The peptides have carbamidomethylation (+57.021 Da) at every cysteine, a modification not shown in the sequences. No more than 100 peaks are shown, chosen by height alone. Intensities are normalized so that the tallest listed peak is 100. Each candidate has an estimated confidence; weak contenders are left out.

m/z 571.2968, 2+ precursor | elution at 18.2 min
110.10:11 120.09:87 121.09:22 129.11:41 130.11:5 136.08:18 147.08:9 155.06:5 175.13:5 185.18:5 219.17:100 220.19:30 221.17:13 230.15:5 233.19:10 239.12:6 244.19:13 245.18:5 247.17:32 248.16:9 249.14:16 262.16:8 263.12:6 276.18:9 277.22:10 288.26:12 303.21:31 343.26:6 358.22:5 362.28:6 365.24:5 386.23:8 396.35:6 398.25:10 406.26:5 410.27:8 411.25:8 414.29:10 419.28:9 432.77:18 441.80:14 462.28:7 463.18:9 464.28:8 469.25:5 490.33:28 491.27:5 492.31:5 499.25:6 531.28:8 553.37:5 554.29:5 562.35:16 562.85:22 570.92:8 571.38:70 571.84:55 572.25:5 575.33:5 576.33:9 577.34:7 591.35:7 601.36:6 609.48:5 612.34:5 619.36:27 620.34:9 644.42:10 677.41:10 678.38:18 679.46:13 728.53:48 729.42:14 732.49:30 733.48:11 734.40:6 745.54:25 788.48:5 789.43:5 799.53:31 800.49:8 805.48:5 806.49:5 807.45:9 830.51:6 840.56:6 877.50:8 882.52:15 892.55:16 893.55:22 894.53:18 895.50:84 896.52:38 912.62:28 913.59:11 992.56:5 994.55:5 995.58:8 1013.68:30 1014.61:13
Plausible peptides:
1. FVYLEAGSGAK | strong
Precursor error: -2.2 ppm; Matched intensity: 32%; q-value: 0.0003; Organism: Nitrosopumilus maritimus; Measured neutral mass: 1140.579 Da; Residues the ladder does not order: S8-A10
Ion assignments: 129.11 y1-H2O; 136.08 imm Y; 147.08 y1; 219.17 a2; 247.17 b2; 362.28 y4; 410.27 b3; 419.28 y5; 490.33 y6; 491.27 y6 isotope; 562.35 prec-H2O^2+; 601.36 y7-H2O; 619.36 y7; 620.34 y7 isotope; 732.49 y8; 733.48 y8 isotope; 877.50 y9-H2O; 895.50 y9; 896.52 y9 isotope; 994.55 y10; 995.58 b10

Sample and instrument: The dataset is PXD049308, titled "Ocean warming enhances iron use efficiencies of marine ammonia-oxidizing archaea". The specimen is from Nitrosopumilus maritimus SCM1. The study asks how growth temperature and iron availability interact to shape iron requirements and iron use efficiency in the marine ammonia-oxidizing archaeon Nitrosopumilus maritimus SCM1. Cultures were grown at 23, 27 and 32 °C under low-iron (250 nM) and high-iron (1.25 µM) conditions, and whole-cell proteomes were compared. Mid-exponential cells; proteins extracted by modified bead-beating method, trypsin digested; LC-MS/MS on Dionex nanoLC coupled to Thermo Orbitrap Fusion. The sample: strain: SCM1; material: whole cells; medium: trace metal clean medium with 1 mM ammonia. Digested with trypsin. Instrument used: Orbitrap Fusion. Fragment masses are of low resolution, good to about 0.5 m/z.